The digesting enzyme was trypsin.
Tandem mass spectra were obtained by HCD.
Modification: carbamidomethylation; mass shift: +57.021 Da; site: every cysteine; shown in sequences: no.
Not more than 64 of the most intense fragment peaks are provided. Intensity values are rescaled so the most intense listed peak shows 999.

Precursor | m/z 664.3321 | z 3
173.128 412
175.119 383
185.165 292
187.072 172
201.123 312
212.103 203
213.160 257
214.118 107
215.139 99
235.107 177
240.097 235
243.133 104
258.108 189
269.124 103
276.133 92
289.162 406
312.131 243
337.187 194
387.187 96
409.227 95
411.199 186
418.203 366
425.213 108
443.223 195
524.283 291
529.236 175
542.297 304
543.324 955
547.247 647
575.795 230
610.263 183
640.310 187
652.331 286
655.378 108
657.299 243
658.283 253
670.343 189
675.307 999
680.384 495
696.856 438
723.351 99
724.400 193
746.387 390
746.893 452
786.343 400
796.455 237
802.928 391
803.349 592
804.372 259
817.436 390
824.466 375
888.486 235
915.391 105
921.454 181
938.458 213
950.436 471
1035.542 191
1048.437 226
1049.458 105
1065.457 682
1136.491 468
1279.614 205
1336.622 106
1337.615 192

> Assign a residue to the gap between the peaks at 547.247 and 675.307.
Measured gap 128.060 versus residue mass 128.059: a match to glutamine (Q).

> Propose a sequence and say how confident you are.
VNNTLISLADFQQEENR
Certainty: 99%

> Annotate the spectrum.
{"y5": 675.307, "y8": 1065.457, "y4": 547.247, "y7": 950.436, "y9": 1136.491, "int. IS-CO": 173.128, "y2": 289.162, "y6-NH3": 786.343, "y1": 175.119, "y3": 418.203, "int. IS": 201.123, "b5": 542.297, "b5-H2O": 524.283, "y5-NH3": 658.283, "y5-H2O": 657.299, "y8-NH3": 1048.437, "int. NNTL": 443.223, "b7-H2O": 724.400, "b4-H2O": 411.199, "y4-H2O": 529.236, "int. AD": 187.072, "b6": 655.378, "b2": 214.118, "y11": 1336.622, "int. TL": 215.139, "int. SLAD": 387.187, "int. FQ": 276.133}
Probable co-eluting peptide: QEILGEPNGILVIEDFAHHPTAVR/4 at m/z 664.60, with b2 258.108, y5 543.324, b6 670.343, y6 680.384, y8 888.486, b9 938.458, y11 1279.614